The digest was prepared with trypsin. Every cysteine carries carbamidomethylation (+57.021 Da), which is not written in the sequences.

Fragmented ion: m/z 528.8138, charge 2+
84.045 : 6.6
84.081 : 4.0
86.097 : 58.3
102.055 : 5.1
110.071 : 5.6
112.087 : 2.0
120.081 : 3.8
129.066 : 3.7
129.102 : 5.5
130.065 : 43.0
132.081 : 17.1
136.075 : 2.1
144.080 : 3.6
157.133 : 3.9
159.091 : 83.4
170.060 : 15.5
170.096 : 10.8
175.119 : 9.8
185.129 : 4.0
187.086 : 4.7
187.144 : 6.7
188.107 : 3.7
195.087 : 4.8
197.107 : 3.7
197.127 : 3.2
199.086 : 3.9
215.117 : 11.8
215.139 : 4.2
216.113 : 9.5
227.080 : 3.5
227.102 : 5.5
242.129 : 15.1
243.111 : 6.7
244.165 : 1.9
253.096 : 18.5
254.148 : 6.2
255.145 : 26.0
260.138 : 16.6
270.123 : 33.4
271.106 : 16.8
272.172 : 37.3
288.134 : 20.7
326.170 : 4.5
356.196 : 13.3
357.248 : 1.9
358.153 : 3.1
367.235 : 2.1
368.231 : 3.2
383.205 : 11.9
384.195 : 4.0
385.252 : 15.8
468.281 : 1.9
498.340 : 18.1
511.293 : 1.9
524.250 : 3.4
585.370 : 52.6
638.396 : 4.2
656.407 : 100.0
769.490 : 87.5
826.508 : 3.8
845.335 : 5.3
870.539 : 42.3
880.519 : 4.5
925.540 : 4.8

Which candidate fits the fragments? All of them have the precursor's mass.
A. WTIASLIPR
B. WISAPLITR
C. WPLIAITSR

WTIASLIPR, candidate A.

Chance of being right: 99%
Peak assignments: 175.119: y1, 272.172: y2, 385.252: y3, 498.340: y4, 585.370: y5, 656.407: y6, 769.490: y7, 870.539: y8, 288.134: b2, 255.145: y2-NH3, 368.231: y3-NH3, 638.396: y6-H2O, 270.123: b2-H2O, 383.205: b3-H2O, 260.138: a2, 157.133: int. IA-CO, 185.129: int. IA, 187.144: int. TI-CO, 197.127: int. TI-H2O, 215.139: int. TI, 86.097: immonium L/I, 112.087: immonium R-NH3, 159.091: immonium W